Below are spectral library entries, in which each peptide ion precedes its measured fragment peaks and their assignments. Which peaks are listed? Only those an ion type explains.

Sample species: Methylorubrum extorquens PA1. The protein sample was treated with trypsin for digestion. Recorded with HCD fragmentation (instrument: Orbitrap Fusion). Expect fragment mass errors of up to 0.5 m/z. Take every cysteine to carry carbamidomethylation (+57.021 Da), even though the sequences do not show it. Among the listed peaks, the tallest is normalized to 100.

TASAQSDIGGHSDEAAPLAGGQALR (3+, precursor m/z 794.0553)
145.1 26 a2 or y2^2
173.1 17 b2
175.2 11 y1
242.2 14 b3-18
313.1 17 b4-18
441.7 69 y9^2
544.3 10 y5
601.4 46 y6
602.4 10 y6 13C
672.4 58 y7
673.4 9 y7 13C
705.6 10 b15-18^2
714.3 13 b15^2
741.0 10 b16-18^2
785.5 24 y8
786.4 8 y8 13C
803.9 9 y17^2
860.6 11 y18^2
882.6 100 y9
883.6 25 y9 13C
918.2 11 y19^2
953.7 15 y10
961.6 35 y20^2
1025.5 13 b11
1061.3 17 y22^2
1104.8 42 y23^2
Confidence in the match: 0.99